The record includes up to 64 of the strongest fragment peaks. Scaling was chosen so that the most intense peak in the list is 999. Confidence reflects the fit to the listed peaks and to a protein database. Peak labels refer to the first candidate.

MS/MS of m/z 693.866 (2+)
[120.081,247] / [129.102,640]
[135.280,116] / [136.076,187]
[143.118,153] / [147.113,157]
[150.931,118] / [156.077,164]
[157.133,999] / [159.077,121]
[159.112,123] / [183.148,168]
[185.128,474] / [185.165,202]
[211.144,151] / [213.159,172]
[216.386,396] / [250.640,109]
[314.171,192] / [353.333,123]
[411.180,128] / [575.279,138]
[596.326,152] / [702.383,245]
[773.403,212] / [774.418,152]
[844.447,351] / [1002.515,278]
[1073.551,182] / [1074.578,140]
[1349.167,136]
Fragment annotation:
702.38,y(6)
773.40,y(7) +A
844.45,y(8) +A
1002.52,y(10) +SA
1073.55,y(11) +A
185.13,b(2) +AI
314.17,b(3) +E
157.13,a(2)
159.08,internal-AS
Candidate: AIEASAAAGRDELI
Confidence in the match: fairly high
Share of listed intensity explained: 43%
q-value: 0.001
Precursor neutral mass: 1385.717 Da
Order not fixed by the main ion series: A1-I2, S5-A6, G9-I14

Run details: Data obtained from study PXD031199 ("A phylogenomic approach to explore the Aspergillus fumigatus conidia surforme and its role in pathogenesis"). Experimental condition: material: conidial surface peptides (trypsin shaving); medium: potato dextrose agar. Cleaved with trypsin. MS used: Q Exactive HF.